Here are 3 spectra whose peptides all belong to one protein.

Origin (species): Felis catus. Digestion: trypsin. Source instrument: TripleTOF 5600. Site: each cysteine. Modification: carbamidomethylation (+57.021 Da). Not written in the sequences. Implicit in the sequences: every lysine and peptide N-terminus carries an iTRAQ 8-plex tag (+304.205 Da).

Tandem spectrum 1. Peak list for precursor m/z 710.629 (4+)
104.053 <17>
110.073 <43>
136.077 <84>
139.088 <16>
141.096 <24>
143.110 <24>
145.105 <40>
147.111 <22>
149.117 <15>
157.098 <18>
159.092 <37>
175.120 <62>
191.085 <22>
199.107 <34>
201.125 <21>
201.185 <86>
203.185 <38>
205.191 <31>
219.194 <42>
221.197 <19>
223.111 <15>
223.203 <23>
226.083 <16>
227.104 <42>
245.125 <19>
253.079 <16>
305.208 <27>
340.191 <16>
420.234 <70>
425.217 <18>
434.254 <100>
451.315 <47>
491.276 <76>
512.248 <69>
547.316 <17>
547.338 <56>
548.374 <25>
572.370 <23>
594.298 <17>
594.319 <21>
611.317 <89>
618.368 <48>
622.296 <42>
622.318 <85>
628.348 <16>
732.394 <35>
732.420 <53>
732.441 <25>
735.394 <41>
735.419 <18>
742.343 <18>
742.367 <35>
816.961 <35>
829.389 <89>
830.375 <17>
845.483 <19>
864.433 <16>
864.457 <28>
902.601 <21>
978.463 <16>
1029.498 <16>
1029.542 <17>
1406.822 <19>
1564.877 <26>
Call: DAMLENQTPELFEDVVRPK (0.99)
Labelled peaks:
immonium M	104.053
whole tag	305.208
b(1)	420.234
y(1)	451.315
b(2)	491.276
y(2)	548.374
a(3)	594.319
b(3)	622.318
b(4)	735.394
y(11)^2	816.961
b(5)	864.433
y(5)	902.601
b(6)	978.463
y(9)	1406.822

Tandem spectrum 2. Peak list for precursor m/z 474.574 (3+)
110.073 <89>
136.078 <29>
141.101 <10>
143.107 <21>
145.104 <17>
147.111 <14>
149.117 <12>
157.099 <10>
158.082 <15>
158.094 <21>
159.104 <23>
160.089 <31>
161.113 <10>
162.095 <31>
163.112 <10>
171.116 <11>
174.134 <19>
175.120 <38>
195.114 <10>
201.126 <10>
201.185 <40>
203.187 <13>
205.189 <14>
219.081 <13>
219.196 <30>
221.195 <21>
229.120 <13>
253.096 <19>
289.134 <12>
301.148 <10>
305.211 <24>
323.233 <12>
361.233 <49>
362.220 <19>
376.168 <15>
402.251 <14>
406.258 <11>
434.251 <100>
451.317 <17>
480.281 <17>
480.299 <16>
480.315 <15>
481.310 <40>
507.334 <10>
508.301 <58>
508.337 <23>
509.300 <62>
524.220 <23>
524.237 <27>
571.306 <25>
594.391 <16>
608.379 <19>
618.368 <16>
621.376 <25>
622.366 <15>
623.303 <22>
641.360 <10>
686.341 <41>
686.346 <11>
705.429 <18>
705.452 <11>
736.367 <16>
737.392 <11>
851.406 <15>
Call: EHDLVMSMR (0.99)
Labelled peaks:
immonium H	110.073
y(1)-17	158.094
y(1)	175.120
y(2)-17	289.134
whole tag	305.211
y(3)-17	376.168
a(1)	406.258
b(1)	434.251
y(4)	524.237
b(2)	571.306
y(5)	623.303
b(3)	686.341
y(7)	851.406

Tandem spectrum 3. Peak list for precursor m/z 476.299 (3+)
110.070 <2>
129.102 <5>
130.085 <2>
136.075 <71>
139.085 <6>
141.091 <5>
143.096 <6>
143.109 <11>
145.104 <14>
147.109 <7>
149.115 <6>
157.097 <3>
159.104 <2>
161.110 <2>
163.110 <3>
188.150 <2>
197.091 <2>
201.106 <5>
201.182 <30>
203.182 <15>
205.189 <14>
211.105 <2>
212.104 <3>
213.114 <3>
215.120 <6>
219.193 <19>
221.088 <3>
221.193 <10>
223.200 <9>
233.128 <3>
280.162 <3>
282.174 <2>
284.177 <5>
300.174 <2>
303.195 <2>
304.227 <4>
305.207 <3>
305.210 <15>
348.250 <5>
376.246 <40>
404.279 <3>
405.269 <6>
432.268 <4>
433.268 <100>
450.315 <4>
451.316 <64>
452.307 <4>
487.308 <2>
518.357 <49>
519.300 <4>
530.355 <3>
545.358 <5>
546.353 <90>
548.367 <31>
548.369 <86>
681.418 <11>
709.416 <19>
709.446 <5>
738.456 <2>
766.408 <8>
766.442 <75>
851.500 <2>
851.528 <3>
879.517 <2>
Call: AGLYGLPK (0.99)
Labelled peaks:
immonium Y	136.075
whole tag	305.210
a(1)	348.250
b(1)	376.246
b(2)	433.268
y(1)	451.316
a(3)	518.357
y(2)-18	530.355
b(3)	546.353
y(2)	548.369
a(4)	681.418
b(4)	709.416
b(5)	766.442
a(6)	851.528
b(6)	879.517

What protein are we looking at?
Fatty acid synthase (FASN, A0ABI7YDG3).